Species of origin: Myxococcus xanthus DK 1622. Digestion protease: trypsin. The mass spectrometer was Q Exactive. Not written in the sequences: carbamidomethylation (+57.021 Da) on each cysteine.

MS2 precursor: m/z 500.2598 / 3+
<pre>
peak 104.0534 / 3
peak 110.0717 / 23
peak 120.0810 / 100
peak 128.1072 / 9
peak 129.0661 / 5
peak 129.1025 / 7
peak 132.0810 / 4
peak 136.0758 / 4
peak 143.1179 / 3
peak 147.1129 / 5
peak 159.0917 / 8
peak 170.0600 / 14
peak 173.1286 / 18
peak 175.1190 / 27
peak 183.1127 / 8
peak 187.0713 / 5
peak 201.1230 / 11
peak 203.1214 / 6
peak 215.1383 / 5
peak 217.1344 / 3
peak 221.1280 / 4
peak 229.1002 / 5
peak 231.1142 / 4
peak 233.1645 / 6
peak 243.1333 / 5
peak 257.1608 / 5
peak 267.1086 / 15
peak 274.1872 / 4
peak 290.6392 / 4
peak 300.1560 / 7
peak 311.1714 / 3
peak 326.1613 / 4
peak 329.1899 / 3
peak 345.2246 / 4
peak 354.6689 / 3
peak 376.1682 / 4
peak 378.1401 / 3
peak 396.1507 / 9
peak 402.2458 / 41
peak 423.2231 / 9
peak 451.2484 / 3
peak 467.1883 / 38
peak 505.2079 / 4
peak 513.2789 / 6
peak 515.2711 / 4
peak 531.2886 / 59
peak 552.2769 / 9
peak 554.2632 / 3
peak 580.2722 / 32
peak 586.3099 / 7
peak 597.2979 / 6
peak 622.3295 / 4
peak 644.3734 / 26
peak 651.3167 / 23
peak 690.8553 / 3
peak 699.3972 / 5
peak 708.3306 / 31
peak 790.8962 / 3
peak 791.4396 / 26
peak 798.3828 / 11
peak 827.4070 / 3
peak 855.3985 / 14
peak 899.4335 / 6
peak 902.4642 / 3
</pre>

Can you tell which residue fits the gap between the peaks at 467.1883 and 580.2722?
The spacing of 113.0839 matches leucine or isoleucine (L/I), whose residue mass is 113.0841.

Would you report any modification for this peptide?
None to report.

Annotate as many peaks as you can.
H immonium (110.07), F immonium (120.08), int(GA) (129.07), y1 (175.12), int(EG) (187.07), int(LE-CO) (215.14), int(LE) (243.13), y2-NH3 (257.16), b2 (267.11), y2 (274.19), b5++ (290.64), int(LEG) (300.16), y3 (345.22), b6++ (354.67), b3-H2O (378.14), b3 (396.15), y4 (402.25), y8-H2O++ (451.25), b4 (467.19), y5-H2O (513.28), y5 (531.29), a5 (552.28), b5 (580.27), y6 (644.37), b6 (708.33), y7 (791.44), a7 (827.41), b7 (855.40), y8-NH3 (902.46)

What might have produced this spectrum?
HEEAIQFLEGAVR - 99%
Probable co-eluting peptide: VTFPMFEK/2 at m/z 499.75, with y1 (147.11), b2 (201.12), y3 (423.22), y4 (554.26), y5 (651.32), y6 (798.38), y7 (899.43)